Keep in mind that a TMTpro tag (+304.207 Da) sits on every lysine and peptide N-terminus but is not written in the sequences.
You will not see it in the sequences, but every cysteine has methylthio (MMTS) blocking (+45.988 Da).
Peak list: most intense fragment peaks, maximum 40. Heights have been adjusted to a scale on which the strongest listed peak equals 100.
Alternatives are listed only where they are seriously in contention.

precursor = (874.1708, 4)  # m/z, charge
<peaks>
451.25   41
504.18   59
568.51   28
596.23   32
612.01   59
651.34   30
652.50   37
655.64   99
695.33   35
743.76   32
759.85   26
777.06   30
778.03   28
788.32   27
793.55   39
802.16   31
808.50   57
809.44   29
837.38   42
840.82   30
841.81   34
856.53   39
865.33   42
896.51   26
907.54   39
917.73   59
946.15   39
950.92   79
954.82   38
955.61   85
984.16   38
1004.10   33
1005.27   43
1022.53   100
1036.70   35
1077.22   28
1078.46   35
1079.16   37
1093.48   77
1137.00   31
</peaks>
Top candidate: ENFLGEDDDFVDLEELSSQTGGGM(+15.99)HK [highly likely]
Modified residues: oxidation on M24; Formula: C137[13C]14H231N33[15N]4O55S; Calculated monoisotopic mass: 3492.6488 Da; Matched intensity: 31%; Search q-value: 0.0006; Source protein: Nuclear receptor coactivator 7 (NCOA7, Q8NI08); Position in protein: 407-432; Neutral mass: 3492.654 Da; Stretches of unproven order: E1-F3, E6-D9, F10-V11, D12-L13, Q19-H25
Annotated peaks:
* 1093.48 = b16++
* 808.50 = b4
* 865.33 = b5
* 451.25 = y1
* 907.54 = b13++
* 954.82 = y15++
* 695.33 = b3
* 1078.46 = y17++
* 1036.70 = b15++
* 1137.00 = b17++
* 840.82 = y13++
* 809.44 = b4 isotope
* 568.51 = y8++
* 896.51 = y22+++

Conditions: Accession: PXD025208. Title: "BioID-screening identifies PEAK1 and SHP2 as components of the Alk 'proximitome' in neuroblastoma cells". Source species: Homo sapiens. Sample conditions: strain: neuroblastoma cell line expressing inducible ALK-BirA*; material: cells; extract: streptavidin pull-down of biotinylated proteins. Protease: trypsin. Which instrument and fragmentation? Orbitrap Fusion Lumos and CID. Expect fragment mass errors of up to 0.5 m/z.